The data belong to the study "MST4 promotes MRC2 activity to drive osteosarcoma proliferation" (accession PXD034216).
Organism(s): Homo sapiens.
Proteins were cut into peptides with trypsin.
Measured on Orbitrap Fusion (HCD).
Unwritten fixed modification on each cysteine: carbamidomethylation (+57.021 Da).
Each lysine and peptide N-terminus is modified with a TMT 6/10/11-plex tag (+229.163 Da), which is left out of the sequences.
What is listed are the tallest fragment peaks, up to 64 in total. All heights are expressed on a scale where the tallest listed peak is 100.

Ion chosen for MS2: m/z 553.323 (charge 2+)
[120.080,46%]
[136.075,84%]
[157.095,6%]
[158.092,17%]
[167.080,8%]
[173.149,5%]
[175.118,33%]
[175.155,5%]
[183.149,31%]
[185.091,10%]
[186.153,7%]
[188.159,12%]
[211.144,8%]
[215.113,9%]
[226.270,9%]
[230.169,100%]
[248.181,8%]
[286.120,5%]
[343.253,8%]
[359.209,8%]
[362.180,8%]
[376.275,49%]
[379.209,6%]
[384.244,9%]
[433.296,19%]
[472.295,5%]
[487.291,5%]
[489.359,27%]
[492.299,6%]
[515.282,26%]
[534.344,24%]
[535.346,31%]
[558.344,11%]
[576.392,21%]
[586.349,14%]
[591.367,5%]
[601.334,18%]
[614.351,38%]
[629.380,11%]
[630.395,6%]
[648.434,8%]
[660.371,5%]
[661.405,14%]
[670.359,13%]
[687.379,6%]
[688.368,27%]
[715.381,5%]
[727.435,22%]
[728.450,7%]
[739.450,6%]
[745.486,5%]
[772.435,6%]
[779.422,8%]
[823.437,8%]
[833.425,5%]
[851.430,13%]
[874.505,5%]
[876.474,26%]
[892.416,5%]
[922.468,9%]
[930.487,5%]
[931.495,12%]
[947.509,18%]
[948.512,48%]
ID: PGMVLFGR [0.99]
Mods: only the fixed ones
Bond coverage: 7 of 7
Protein's organism: Homo sapiens
Neutral mass: 1104.631 Da
Stretches of unproven order: none
Labelled peaks:
imm(F): 120.080
y(1)-NH3+: 158.092
y(1)+: 175.118
y(2)-NH3+: 215.113
tag ion: 230.169
y(3)-NH3+: 362.180
y(3)+: 379.209
b(2)+: 384.244
a(3)+: 487.291
y(4)+: 492.299
b(3)+: 515.282
y(5)+: 591.367
b(4)+: 614.351
b(5)+: 727.435
y(7)+: 779.422
b(6)+: 874.505